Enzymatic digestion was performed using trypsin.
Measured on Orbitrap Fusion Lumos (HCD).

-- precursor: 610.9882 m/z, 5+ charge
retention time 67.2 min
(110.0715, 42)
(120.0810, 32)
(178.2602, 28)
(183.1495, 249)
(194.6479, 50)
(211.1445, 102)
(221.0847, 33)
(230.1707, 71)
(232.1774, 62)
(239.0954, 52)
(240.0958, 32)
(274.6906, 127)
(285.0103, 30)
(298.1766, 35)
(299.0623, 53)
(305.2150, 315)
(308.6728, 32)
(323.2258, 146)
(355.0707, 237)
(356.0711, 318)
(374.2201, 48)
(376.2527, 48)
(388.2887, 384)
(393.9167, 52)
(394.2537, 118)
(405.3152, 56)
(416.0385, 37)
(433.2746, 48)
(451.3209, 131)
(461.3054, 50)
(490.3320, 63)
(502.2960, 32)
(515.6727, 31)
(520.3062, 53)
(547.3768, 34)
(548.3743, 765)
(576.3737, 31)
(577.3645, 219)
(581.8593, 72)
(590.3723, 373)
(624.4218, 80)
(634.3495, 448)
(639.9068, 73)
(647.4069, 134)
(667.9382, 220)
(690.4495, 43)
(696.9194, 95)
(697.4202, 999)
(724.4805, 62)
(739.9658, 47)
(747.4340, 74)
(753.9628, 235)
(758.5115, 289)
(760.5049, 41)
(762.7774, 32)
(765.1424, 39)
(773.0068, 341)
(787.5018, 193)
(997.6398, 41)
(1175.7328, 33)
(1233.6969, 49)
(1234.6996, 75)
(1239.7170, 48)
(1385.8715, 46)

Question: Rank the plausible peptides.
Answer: [TMTpro]-AGSNLK[TMTpro]VDIPISGK[TMTpro]PLPK[TMTpro], probability 99%

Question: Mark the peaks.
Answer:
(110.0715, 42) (n/a)
(120.0810, 32) (n/a)
(178.2602, 28) (n/a)
(183.1495, 249) (internal-IP-CO)
(194.6479, 50) (n/a)
(211.1445, 102) (internal-IP)
(221.0847, 33) (n/a)
(230.1707, 71) (n/a)
(232.1774, 62) (n/a)
(239.0954, 52) (n/a)
(240.0958, 32) (n/a)
(274.6906, 127) (y2^2+)
(285.0103, 30) (n/a)
(298.1766, 35) (internal-PIS)
(299.0623, 53) (n/a)
(305.2150, 315) (tag ion)
(308.6728, 32) (n/a)
(323.2258, 146) (n/a)
(355.0707, 237) (n/a)
(356.0711, 318) (n/a)
(374.2201, 48) (n/a)
(376.2527, 48) (b1)
(388.2887, 384) (n/a)
(393.9167, 52) (n/a)
(394.2537, 118) (n/a)
(405.3152, 56) (n/a)
(416.0385, 37) (n/a)
(433.2746, 48) (b2)
(451.3209, 131) (y1)
(461.3054, 50) (n/a)
(490.3320, 63) (internal-GK[TMTpro])
(502.2960, 32) (b3-H2O)
(515.6727, 31) (y9^3+)
(520.3062, 53) (b3)
(547.3768, 34) (n/a)
(548.3743, 765) (y2)
(576.3737, 31) (n/a)
(577.3645, 219) (internal-SGK[TMTpro])
(581.8593, 72) (b6-NH3^2+)
(590.3723, 373) (b6^2+)
(624.4218, 80) (y6^2+)
(634.3495, 448) (b4)
(639.9068, 73) (b7^2+)
(647.4069, 134) (internal-K[TMTpro]VD)
(667.9382, 220) (y7^2+)
(690.4495, 43) (internal-ISGK[TMTpro])
(696.9194, 95) (n/a)
(697.4202, 999) (b8^2+)
(724.4805, 62) (y8^2+)
(739.9658, 47) (n/a)
(747.4340, 74) (b5)
(753.9628, 235) (b9^2+)
(758.5115, 289) (y4)
(760.5049, 41) (n/a)
(762.7774, 32) (n/a)
(765.1424, 39) (b14^3+)
(773.0068, 341) (y9^2+)
(787.5018, 193) (internal-PISGK[TMTpro])
(997.6398, 41) (n/a)
(1175.7328, 33) (n/a)
(1233.6969, 49) (n/a)
(1234.6996, 75) (n/a)
(1239.7170, 48) (n/a)
(1385.8715, 46) (n/a)

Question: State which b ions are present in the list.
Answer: b1, b2, b3, b4, b5, b6, b7, b8, b9 and b14.

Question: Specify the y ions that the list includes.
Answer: y1, y2, y4, y6, y7, y8 and y9.